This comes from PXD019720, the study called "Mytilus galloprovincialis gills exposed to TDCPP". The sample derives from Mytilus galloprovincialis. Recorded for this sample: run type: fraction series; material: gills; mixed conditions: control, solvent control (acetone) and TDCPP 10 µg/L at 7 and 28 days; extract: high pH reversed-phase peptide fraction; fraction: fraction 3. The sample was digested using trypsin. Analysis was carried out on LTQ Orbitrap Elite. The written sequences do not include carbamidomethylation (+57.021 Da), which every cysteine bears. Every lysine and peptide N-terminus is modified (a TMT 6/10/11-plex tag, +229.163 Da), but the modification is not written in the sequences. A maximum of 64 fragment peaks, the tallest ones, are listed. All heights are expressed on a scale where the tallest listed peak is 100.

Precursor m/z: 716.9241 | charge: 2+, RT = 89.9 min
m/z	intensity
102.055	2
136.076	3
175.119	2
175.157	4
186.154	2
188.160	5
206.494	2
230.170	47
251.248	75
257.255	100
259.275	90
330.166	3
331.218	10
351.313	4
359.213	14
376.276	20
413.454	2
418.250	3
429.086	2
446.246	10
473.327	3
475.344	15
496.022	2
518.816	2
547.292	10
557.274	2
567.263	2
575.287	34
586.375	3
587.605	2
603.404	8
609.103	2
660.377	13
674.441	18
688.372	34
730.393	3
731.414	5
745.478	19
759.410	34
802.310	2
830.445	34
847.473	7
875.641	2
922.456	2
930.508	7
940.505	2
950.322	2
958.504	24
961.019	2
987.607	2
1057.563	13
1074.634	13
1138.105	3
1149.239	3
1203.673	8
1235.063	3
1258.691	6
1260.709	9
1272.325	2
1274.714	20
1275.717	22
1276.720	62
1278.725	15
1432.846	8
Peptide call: ESELAAQVK
Confidence: secure, 99%
Share of listed intensity explained: 44%
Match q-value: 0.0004
From protein: Endoplasmic reticulum transmembrane protein (MGAL_10B048611, A0A8B6F1A7)
Residues: 88-96
Organism: Mytilus galloprovincialis
Residues whose order the peaks leave open: none
Peaks accounted for: 230.170 [cleaved tag]; 688.372 [b4]; 759.410 [b5]; 830.445 [b6]; 575.287 [b3]; 958.504 [b7]; 376.276 [y1]; 745.478 [y5]; 674.441 [y4]; 475.344 [y2]; 359.213 [b1]; 660.377 [a4]; 1074.634 [y8]; 547.292 [a3]; 331.218 [a1]; 446.246 [b2]; 603.404 [y3]; 1432.846 [prec]; 930.508 [a7]; 731.414 [a5]; 418.250 [a2]; 330.166 [int SEL]; 586.375 [y3-NH3]; 987.607 [y7]; 557.274 [b3-H2O]; 102.055 [immonium E]